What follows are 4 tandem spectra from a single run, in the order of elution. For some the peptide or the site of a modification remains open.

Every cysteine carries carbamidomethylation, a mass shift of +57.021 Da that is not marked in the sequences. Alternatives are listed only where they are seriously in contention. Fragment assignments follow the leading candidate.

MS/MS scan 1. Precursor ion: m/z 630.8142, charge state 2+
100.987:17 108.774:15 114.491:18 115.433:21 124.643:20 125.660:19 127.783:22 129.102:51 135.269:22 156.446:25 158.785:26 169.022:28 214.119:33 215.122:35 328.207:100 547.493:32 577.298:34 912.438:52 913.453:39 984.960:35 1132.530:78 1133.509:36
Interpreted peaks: no ion series assigned
ID: no confident match

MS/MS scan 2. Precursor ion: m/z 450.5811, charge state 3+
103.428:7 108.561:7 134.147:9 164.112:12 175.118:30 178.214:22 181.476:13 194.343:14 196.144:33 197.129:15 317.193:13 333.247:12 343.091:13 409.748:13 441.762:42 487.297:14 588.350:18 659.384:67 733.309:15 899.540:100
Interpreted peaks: no ion series assigned
ID: unassigned

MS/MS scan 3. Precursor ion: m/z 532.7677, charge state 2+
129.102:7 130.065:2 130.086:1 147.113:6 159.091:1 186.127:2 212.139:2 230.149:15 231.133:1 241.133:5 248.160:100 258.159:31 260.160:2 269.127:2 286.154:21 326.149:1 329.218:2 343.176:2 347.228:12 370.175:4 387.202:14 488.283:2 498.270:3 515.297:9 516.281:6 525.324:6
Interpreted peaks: no ion series assigned
ID: unidentified

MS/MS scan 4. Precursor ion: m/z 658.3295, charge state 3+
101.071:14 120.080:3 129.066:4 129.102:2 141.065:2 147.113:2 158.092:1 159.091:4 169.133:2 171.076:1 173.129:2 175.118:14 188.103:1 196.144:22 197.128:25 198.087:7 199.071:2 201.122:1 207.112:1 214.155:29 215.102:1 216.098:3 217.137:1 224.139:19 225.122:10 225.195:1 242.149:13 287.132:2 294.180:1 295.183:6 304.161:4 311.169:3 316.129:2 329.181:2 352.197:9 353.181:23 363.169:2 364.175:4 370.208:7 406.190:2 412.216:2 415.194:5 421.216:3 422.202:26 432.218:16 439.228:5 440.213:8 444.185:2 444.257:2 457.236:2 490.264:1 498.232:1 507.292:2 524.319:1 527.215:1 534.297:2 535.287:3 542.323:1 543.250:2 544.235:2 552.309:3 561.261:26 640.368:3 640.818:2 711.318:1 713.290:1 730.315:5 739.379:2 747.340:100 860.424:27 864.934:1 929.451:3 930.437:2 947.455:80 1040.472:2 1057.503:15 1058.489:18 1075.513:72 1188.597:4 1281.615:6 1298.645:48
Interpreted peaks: no ion series assigned
ID: none found

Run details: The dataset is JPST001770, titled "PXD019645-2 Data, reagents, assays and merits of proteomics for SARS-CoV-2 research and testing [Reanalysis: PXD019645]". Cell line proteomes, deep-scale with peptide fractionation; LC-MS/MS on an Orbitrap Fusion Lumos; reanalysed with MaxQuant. Proteolytic enzyme: trypsin. Which instrument? Orbitrap Fusion Lumos.